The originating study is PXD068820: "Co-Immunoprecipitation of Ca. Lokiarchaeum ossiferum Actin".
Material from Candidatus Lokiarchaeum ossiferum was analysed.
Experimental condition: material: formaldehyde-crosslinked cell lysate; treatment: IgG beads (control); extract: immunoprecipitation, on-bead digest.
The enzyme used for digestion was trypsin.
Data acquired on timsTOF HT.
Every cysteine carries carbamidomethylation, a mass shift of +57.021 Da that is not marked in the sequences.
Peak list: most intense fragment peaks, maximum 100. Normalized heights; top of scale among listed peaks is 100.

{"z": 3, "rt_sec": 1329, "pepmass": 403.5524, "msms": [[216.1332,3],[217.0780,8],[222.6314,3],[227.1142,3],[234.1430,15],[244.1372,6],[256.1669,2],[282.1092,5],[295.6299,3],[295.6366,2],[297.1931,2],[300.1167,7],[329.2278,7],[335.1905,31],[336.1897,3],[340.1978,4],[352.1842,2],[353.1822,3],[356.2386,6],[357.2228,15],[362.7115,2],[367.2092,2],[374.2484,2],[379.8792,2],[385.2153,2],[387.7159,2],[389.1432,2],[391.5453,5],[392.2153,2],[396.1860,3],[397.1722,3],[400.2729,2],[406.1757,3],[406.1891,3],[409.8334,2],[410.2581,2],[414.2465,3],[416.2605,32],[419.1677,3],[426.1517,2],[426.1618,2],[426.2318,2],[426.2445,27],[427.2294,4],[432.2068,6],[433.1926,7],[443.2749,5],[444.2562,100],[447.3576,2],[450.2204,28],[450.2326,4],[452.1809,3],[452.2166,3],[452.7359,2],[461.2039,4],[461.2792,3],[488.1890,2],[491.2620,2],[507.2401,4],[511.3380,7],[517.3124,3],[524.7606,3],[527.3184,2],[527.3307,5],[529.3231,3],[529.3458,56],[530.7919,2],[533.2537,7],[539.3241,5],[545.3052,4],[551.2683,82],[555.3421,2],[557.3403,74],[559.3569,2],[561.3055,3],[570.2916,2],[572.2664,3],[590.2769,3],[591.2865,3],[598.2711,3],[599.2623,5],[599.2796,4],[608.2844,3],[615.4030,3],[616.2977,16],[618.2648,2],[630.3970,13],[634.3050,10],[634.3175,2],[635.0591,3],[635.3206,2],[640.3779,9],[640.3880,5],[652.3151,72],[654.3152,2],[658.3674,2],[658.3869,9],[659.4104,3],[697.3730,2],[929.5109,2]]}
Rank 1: SRISITTDTSK [0.75] or something else [0.25]
Assigned peaks:
y2-H2O	216.1332
b4²⁺	222.6314
b2-NH3	227.1142
y2	234.1430
b2	244.1372
a3	329.2278
y3	335.1905
b3-NH3	340.1978
b3	357.2228
a4	416.2605
b4-H2O	426.2445
b4-NH3	427.2294
y4-H2O	432.2068
y4-NH3	433.1926
b4	444.2562
y4	450.2204
a5	529.3458
y5-H2O	533.2537
b5-H2O	539.3241
y5	551.2683
b5	557.3403
y10²⁺	561.3055
y6-H2O	634.3050
b6-H2O	640.3779
y6	652.3151
b6	658.3869